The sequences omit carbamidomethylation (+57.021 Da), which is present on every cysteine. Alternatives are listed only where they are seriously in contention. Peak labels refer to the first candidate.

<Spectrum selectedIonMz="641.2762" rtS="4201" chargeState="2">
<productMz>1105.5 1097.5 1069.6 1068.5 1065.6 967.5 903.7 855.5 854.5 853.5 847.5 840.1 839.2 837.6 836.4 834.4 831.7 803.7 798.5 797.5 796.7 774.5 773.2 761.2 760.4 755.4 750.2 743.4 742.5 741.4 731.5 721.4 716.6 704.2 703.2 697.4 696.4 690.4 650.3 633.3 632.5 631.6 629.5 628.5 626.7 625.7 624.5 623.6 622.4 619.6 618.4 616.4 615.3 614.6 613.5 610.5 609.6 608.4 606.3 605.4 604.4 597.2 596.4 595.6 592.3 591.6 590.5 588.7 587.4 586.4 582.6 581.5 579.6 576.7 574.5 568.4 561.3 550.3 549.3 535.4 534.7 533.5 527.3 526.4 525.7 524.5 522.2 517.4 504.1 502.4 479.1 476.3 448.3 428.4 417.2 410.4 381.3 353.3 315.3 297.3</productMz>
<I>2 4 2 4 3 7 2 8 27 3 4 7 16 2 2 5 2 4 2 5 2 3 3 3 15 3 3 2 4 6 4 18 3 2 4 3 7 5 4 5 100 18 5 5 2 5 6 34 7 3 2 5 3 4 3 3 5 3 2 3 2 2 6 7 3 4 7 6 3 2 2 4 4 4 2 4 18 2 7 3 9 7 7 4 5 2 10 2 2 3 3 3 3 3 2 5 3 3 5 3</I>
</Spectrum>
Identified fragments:
y(4)-H2O+	417.2
y(5)+	522.2
b(5)+	561.3
b(6)-NH3+	615.3
prec-H2O++	632.5
y(6)+	650.3
y(7)+	721.4
b(7)+	760.4
b(7)+ isotope	761.2
y(8)+	834.4
b(8)+	847.5
b(10)+	1105.5
Shortlist:
  GMQMLAQSEEAS: 99%
Chemical formula: C50H84N14O21S2 | Calculated mass: 1280.5377 Da | Mass error: +0.1 ppm | Bond coverage: 6 of 11 | Observed mass: 1280.538 Da

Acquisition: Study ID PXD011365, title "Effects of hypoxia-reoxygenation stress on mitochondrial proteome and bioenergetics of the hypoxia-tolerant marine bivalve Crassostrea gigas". Species: Magallana gigas. Experimental condition: material: gill mitochondria; extract: phosphoprotein-enriched mitochondrial proteins. The proteins had been digested by trypsin. How were the ions fragmented? By CID. Fragments were measured at unit resolution, so match them within 0.5 m/z.